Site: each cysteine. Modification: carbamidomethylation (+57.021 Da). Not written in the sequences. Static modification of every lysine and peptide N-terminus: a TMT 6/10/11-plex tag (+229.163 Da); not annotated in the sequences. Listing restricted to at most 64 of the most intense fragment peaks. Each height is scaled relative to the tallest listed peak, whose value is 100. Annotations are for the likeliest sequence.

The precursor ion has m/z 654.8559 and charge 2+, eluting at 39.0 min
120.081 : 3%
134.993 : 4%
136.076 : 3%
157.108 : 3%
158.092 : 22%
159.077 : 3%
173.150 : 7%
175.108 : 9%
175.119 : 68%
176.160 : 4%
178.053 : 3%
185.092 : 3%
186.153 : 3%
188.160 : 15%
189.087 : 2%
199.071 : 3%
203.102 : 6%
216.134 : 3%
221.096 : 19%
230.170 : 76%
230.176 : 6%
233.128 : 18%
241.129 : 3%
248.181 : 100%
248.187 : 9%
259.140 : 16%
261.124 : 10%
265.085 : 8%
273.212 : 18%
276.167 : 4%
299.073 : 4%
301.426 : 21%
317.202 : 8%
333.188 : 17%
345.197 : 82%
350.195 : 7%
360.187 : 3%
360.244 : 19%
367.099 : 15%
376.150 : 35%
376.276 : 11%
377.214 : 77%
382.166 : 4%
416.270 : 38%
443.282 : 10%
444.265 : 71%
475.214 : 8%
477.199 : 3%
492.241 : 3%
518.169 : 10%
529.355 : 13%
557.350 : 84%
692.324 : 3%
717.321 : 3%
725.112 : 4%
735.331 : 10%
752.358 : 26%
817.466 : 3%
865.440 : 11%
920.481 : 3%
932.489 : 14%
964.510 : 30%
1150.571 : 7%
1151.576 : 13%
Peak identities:
| m/z | ion |
|---|---|
| 175.119 | y1 +R |
| 276.167 | y2 +T |
| 377.214 | y3 +T |
| 492.241 | y4 +D |
| 752.358 | y6 +PY |
| 865.440 | y7 +L |
| 964.510 | y8 +V |
| 345.197 | b1 +D |
| 444.265 | b2 +V |
| 557.350 | b3 +L |
| 817.466 | b5 +PY |
| 932.489 | b6 +D |
| 157.108 | y1-H2O |
| 158.092 | y1-NH3 |
| 259.140 | y2-NH3 |
| 360.187 | y3-NH3 |
| 475.214 | y4-NH3 |
| 735.331 | y6-NH3 |
| 317.202 | a1 |
| 416.270 | a2 |
| 529.355 | a3 |
| 175.108 | TT-CO internal |
| 185.092 | TT-H2O internal |
| 203.102 | TT internal |
| 233.128 | PY-CO internal |
| 261.124 | PY internal |
| 376.150 | PYD internal |
| 477.199 | PYDT internal |
| 136.076 | imm Y |
| 230.170 | intact tag |
ID: DVLPYDTTR [99%]
Chemical formula: C55[13C]4H94N13[15N]O19; Calculated monoisotopic mass: 1307.6924 Da; Share of listed intensity explained: 68%; Measured neutral mass: 1307.697 Da

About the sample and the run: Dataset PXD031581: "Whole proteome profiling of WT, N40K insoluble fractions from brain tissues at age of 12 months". Material from Mus musculus was analysed. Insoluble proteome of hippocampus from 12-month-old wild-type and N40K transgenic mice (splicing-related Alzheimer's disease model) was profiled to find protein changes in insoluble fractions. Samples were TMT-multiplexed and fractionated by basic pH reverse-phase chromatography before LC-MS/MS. Recorded for this sample: run type: fraction series; material: hippocampus; time: 12 months of age; extract: RIPA-insoluble fraction (8 M urea, 2% SDS); tmt mix: wild type and N40K transgenic; fraction: 32. Digest: trypsin. The instrument in this experiment was Q Exactive HF; ions were fragmented by HCD.